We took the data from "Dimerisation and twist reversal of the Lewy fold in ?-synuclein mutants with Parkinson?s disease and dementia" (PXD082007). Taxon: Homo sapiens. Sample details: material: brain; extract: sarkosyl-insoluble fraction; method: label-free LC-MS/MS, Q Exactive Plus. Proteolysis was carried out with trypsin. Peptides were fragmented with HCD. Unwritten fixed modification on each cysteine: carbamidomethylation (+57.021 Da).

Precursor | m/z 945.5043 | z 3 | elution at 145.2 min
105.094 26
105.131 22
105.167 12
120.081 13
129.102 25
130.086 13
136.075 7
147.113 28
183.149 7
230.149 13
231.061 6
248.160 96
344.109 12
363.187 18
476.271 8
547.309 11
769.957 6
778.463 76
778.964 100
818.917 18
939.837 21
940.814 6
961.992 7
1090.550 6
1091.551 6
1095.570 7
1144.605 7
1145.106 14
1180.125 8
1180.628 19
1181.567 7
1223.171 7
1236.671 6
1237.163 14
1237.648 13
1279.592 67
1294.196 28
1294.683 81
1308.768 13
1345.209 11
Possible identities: {"NVRTATESFASDPILYRPVAVALDTK": "low, 60%"}
Measured neutral mass: 2833.491 Da
Marked peaks:
147.113 y1
248.160 y2
363.187 y3
476.271 y4
547.309 y5
778.463 y14 2+
1279.592 b12
1144.605 b21 2+
1180.125 b22 2+
1236.671 b23 2+
129.102 y1-H2O
130.086 y1-NH3
230.149 y2-H2O
769.957 y14-NH3 2+
939.837 prec-NH3 3+
120.081 immonium F
136.075 immonium Y
778.964 y14 2+ isotope
1145.106 b21 2+ isotope
1180.628 b22 2+ isotope
1237.163 b23 2+ isotope